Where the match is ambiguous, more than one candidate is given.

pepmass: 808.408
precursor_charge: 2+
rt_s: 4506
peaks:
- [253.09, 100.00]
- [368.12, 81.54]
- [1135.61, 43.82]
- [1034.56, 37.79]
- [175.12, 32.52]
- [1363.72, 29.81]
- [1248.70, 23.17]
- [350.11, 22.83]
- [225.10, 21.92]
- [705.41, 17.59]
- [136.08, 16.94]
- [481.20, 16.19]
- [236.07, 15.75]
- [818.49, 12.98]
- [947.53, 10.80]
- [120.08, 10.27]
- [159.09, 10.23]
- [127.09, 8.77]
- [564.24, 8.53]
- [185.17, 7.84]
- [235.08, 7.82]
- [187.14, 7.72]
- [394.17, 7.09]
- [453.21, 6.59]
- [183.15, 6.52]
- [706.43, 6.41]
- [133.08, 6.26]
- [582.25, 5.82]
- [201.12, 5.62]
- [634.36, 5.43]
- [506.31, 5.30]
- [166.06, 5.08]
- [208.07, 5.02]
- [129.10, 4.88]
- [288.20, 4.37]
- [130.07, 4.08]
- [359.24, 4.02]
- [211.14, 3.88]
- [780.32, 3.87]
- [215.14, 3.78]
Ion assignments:
175.12  y1
288.20  y2
359.24  y3
506.31  y4
634.36  y5
705.41  y6
818.49  y7
947.53  y8
1034.56  y9
1135.61  y10
1248.70  y11
1363.72  y12
253.09  b2
368.12  b3
481.20  b4
582.25  b5
235.08  b2-H2O
350.11  b3-H2O
564.24  b5-H2O
780.32  b7-H2O
225.10  a2
453.21  a4
187.14  int LT-CO
215.14  int LT
120.08  Imm-F
Possible identities:
* DHDLTSEIAQFAIR (very strong)
Matched intensity: 82% | Taxon: Salpingoeca rosetta | Measured neutral mass: 1614.801 Da | Order not fixed by the main ion series: D1-H2

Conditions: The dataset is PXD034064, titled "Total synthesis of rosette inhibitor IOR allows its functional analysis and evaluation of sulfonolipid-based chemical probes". Proteins were cut into peptides with trypsin.